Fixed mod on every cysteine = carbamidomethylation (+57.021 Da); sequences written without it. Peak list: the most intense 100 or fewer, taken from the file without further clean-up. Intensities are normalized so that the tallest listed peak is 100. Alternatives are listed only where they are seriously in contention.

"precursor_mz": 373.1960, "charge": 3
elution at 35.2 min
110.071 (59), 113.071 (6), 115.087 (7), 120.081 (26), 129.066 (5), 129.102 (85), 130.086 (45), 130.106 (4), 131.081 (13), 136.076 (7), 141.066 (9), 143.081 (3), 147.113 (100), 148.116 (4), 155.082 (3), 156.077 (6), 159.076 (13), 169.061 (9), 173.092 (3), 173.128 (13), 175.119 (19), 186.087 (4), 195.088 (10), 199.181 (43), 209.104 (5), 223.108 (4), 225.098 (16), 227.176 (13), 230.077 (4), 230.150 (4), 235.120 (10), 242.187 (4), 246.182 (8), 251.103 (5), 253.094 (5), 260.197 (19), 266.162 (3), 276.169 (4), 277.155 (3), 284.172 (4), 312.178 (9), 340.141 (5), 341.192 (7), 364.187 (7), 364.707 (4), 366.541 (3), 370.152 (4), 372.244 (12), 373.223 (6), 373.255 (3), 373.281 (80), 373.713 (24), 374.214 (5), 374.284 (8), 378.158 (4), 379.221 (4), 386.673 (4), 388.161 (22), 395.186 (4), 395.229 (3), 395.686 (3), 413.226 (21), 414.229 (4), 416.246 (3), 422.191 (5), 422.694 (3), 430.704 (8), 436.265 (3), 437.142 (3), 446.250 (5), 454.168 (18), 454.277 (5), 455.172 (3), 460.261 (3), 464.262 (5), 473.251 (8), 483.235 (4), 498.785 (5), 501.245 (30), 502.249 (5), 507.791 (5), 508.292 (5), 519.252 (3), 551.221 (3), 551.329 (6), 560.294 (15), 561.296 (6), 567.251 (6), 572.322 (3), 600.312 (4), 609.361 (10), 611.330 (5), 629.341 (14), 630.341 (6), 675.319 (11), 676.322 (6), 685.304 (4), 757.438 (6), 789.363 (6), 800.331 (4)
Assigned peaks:
m/z 110.071: imm(H)
m/z 129.102: y1-H2O
m/z 130.086: y1-NH3
m/z 130.106: y1-H2O M+1
m/z 147.113: y1
m/z 148.116: y1 M+1
m/z 266.162: y2-H2O
m/z 276.169: y5 2+
m/z 284.172: y2
m/z 341.192: y3
m/z 436.265: y4-H2O
m/z 437.142: b4-NH3
m/z 454.168: b4
m/z 454.277: y4
m/z 455.172: b4 M+1
m/z 551.329: y5
m/z 567.251: b5
Peptide: SNHDIPLGHK
Assignment confidence: 99%
PTMs: none
Elemental formula: C48H76N16O15
Error: -1.3 ppm
Matched intensity: 33%
Cleavages seen: 6 of 9
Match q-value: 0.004
Measured neutral mass: 1116.566 Da
Stretches of unproven order: S1-D4

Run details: The protein sample was treated with trypsin for digestion. Instrument: Orbitrap Exploris 480, HCD.